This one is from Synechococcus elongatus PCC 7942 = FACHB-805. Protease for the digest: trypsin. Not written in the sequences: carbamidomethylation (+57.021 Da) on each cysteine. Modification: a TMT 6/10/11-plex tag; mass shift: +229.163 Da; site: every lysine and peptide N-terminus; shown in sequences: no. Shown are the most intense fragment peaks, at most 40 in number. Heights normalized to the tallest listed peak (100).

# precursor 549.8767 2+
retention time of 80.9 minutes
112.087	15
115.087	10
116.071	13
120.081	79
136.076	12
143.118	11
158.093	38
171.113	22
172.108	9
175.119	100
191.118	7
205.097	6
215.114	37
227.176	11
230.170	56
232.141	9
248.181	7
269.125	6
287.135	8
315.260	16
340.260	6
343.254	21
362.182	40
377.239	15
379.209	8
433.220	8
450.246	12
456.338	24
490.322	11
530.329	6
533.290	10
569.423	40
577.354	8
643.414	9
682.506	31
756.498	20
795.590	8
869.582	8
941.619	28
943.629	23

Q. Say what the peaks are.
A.
m/z 175.119: y1
m/z 530.329: y4
m/z 643.414: y5
m/z 756.498: y6
m/z 343.254: b1
m/z 456.338: b2
m/z 569.423: b3
m/z 682.506: b4
m/z 795.590: b5
m/z 158.093: y1-NH3
m/z 287.135: y2-NH3
m/z 315.260: a1
m/z 340.260: LLL internal
m/z 112.087: imm R-NH3
m/z 230.170: cleaved tag

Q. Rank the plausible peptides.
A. ILLLLER
ID confidence: 0.99

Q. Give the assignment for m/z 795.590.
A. The signal at m/z 795.590 is annotated b5: the first 5 residues (ILLLL), charge 1+.

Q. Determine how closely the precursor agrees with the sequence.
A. Error +1.2 ppm vs. calculated m/z 549.8760.

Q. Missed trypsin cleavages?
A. Missed cleavages: none.

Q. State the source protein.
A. Uncharacterized protein (Synpcc7942_2187, Q31L52), residues 68 to 74.